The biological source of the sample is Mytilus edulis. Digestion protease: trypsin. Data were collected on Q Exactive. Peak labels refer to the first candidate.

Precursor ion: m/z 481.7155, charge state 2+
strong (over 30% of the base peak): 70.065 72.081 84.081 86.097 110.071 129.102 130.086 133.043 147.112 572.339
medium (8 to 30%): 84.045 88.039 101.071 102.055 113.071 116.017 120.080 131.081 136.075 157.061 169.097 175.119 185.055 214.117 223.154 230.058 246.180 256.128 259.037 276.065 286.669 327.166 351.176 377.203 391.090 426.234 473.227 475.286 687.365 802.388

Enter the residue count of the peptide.
9 amino acid residues.

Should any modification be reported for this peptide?
Yes (carbamidomethylation on C1).

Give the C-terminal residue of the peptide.
Lysine (K).

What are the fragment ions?
70.07 [P immonium] | 72.08 [V immonium] | 84.08 [K-NH3 immonium] | 88.04 [D immonium] | 129.10 [y1-H2O] | 130.09 [y1-NH3] | 133.04 [a1] | 147.11 [y1] | 246.18 [y2] | 256.13 [int PGT] | 276.07 [b2] | 286.67 [y6++] | 327.17 [int PGTA] | 391.09 [b3] | 426.23 [int PGTAV] | 475.29 [y5] | 572.34 [y6] | 687.37 [y7] | 802.39 [y8]

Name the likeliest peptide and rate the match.
- C(cam)DDPGTAVK | high

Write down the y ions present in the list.
y1, y2, y5, y6, y7 and y8.

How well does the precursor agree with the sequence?
The computed m/z is 481.7160; the error is therefore -1.1 ppm.

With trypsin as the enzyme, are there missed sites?
None present.

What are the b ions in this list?
b2 and b3.